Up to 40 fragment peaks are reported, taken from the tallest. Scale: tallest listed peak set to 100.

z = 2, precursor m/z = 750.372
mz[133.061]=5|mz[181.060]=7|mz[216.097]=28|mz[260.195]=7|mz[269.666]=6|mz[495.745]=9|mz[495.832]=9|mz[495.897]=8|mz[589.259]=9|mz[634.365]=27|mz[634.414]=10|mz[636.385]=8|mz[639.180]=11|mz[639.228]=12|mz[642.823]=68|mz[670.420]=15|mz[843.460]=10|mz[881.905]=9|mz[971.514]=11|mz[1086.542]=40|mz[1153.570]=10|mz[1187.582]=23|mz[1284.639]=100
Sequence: SQPTDQFYSSVLK
Conf.: very high, 99%
Could also be: n/a
Modifications: none; Elemental formula: C67H102N16O23; Theoretical neutral mass: 1498.7304 Da; Bond coverage: 6 of 12; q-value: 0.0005; Residues the ladder does not order: S1-Q2, F7-V11, L12-K13
What each peak is:
1284.639 y11
642.823 y11(2+)
1086.542 y9
216.097 b2
1187.582 y10
971.514 y8
843.460 y7
589.259 internal PTDQF
260.195 y2

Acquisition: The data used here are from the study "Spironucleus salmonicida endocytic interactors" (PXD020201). Sampled organism(s): Spironucleus salmonicida. Experimental condition: extract: native anti-HA co-immunoprecipitation eluate. Proteolysis: trypsin. Instrument = Orbitrap Fusion Lumos.